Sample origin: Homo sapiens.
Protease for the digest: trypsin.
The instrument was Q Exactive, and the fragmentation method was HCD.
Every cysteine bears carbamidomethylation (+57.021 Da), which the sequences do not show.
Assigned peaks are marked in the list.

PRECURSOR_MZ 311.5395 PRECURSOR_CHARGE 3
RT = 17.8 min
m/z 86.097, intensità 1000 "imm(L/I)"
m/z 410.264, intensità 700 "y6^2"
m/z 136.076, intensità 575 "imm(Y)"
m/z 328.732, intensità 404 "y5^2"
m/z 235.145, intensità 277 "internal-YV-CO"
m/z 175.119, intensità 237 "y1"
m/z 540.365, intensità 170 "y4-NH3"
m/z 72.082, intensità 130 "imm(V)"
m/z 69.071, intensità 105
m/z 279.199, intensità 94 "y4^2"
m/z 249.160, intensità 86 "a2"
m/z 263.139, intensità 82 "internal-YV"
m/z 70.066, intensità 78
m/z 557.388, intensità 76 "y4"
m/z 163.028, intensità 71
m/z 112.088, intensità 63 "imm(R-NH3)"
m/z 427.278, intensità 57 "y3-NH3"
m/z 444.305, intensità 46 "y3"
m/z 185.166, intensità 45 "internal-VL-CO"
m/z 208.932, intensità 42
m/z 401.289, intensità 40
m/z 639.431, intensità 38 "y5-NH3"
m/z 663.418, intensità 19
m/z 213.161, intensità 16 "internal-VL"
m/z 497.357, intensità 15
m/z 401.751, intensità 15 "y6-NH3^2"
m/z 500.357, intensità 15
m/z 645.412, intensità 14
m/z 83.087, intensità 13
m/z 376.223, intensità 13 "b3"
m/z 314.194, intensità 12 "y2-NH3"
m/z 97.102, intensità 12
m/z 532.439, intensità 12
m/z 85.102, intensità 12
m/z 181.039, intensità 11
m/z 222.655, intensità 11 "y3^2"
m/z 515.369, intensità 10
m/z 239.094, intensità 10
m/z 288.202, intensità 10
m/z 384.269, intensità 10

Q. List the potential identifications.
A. IYVLLRR (prob. 99%)

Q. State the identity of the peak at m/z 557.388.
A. The peak at m/z 557.388 is assigned to y4, which represents the last 4 residues (LLRR), charge 1+.